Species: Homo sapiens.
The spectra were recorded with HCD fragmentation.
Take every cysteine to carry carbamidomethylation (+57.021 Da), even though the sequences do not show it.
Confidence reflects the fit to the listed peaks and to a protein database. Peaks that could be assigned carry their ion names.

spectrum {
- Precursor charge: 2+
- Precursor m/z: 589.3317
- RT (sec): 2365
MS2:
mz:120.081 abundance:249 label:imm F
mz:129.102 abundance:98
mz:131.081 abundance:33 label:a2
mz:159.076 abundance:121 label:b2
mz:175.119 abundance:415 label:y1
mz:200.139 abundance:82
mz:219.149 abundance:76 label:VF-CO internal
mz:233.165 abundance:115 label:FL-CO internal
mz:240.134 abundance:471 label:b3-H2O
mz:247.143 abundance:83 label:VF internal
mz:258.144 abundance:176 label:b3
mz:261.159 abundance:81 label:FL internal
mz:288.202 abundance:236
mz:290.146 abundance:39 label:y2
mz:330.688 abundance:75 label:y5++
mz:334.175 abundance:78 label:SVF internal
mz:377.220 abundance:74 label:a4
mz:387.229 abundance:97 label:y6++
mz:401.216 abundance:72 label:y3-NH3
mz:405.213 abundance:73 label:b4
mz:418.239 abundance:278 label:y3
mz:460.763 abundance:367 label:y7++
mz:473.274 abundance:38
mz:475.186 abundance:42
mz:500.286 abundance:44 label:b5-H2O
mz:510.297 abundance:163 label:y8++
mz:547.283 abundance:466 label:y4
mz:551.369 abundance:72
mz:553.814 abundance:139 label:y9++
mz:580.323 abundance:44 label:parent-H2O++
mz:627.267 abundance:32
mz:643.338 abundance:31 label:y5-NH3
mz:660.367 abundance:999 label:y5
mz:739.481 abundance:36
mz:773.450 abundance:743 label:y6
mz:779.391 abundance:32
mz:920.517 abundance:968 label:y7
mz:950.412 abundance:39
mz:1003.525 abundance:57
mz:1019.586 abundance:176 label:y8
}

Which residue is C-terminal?
Arginine, written R.

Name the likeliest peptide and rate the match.
ASVFLLEKDR
Confidence: 99%
Not ruled out: none

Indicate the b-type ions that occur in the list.
b2, b3 and b4.

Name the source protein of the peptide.
THO complex subunit 3 (THOC3, Q96J01), residues 79 to 88.

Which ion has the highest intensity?
That peak, m/z 660.367, is y5: the last 5 residues (LEKDR), charge 1+.